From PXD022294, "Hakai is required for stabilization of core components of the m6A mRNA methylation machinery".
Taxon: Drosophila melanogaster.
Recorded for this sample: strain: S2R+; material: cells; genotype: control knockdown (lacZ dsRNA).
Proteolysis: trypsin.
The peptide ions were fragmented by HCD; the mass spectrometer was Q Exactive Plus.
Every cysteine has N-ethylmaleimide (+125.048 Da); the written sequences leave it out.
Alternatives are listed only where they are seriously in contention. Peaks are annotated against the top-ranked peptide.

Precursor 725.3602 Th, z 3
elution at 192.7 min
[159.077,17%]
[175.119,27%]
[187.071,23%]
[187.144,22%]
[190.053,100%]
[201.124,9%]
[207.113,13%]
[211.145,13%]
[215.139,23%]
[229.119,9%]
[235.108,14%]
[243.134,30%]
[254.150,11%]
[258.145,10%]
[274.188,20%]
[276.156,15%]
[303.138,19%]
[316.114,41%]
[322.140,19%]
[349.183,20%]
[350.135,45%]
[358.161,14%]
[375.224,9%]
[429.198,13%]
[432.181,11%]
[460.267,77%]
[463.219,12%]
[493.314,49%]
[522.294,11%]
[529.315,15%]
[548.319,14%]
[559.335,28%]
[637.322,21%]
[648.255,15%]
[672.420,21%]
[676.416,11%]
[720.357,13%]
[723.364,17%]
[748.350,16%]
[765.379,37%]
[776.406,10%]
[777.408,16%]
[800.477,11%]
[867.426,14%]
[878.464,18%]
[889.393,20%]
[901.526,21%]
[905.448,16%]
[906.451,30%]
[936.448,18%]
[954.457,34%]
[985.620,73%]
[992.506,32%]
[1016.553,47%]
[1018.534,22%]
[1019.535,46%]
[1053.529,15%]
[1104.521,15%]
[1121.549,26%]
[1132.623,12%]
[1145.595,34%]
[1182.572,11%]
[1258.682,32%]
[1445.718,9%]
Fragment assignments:
276.156 y2 +EK
375.224 y3 +V
522.294 y4 +F
637.322 y5 +D
765.379 y6 +Q
878.464 y7 +L
992.506 y8 +N
1121.549 y9 +E
235.108 b2 +YA
720.357 b6
867.426 b7 +F
954.457 b8 +S
1053.529 b9 +V
1182.572 b10 +E
258.145 y2-18
748.350 y6-17
1104.521 y9-17
936.448 b8-18
207.113 a2
463.219 int EFSV
Top candidate: YALKDEFSVENLQDFVEK, probability 0.99
Modified residues: none | Molecular formula: C99H148N22O33 | Cleavages seen: 12 of 17 | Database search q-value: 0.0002